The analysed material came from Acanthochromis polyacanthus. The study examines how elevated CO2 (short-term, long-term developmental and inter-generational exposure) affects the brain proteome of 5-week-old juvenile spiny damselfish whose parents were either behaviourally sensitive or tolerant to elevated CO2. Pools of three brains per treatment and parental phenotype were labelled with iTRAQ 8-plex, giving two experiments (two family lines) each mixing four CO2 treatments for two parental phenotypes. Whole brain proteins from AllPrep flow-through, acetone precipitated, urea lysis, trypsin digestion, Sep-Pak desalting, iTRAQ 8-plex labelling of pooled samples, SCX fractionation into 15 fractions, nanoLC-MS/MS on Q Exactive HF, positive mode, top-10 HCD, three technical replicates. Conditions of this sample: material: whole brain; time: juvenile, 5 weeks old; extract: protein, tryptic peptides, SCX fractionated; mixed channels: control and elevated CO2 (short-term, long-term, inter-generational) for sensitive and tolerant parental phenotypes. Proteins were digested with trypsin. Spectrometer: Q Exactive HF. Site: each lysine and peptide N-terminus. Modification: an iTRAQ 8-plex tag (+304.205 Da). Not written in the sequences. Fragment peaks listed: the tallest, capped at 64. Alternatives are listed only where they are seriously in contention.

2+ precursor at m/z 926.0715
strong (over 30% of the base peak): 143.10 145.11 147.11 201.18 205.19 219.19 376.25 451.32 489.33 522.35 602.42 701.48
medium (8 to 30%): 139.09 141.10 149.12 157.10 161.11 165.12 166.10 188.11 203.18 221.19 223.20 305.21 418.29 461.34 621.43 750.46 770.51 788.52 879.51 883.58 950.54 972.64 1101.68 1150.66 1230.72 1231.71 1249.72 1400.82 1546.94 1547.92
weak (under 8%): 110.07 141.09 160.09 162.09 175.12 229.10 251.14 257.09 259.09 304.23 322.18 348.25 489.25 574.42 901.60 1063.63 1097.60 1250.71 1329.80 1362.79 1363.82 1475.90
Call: ALLVSLAEEVAK
Confidence: confident
Chemical formula: C70[13C]14H147N19[15N]2O24 | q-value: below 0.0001
Identified fragments: 259.09 int(EE) | 305.21 whole tag | 348.25 a1 | 376.25 b1 | 451.32 y1 | 461.34 a2 | 489.33 b2 | 522.35 y2 | 574.42 a3 | 602.42 b3 | 621.43 y3 | 701.48 b4 | 750.46 y4 | 770.51 b5-H2O | 788.52 b5 | 879.51 y5 | 883.58 b6-H2O | 901.60 b6 | 950.54 y6 | 972.64 b7 | 1063.63 y7 | 1101.68 b8 | 1150.66 y8 | 1230.72 b9 | 1231.71 y9-H2O | 1249.72 y9 | 1329.80 b10 | 1362.79 y10 | 1400.82 b11 | 1475.90 y11